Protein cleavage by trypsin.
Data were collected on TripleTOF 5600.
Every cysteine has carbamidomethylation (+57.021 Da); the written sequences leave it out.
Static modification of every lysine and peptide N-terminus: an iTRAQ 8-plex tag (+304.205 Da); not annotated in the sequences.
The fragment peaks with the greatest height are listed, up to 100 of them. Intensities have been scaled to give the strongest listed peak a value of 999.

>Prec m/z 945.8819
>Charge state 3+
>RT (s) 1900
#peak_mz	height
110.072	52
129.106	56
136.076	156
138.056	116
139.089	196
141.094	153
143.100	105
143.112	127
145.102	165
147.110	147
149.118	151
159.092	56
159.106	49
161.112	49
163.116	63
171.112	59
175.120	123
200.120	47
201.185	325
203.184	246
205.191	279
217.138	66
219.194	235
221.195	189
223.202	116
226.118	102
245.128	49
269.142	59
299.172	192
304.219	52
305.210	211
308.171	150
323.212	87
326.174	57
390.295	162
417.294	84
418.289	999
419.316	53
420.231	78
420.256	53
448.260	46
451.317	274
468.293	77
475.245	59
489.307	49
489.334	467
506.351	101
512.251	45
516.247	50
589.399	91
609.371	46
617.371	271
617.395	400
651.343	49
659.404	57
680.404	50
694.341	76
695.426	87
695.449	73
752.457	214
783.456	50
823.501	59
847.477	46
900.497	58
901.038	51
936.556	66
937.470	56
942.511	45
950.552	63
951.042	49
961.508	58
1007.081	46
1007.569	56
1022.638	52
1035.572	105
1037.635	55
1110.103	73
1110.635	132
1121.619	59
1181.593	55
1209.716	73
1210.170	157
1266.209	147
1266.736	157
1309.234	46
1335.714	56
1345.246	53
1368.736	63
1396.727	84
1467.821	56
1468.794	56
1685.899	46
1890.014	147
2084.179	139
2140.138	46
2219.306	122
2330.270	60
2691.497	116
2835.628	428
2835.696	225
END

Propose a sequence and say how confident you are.
IAQPSYAPARPASALTLAGPFK
Assignment confidence: 99%

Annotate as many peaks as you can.
451.317 y1 | 695.449 y3 | 752.457 y4 | 823.501 y5 | 1037.635 y7 | 901.038 y15²⁺ | 936.556 y16²⁺ | 418.289 b1 | 489.334 b2 | 617.395 b3 | 1035.572 b7 | 1685.899 b14 | 950.552 b16²⁺ | 1007.081 b17²⁺ | 2084.179 b18 | 2330.270 y20-NH3 | 783.456 b5-H2O | 1110.635 b20-H2O²⁺ | 390.295 a1 | 589.399 a3 | 2835.628 precursor | 226.118 int AGP | 516.247 int PSYAP | 136.076 imm(Y)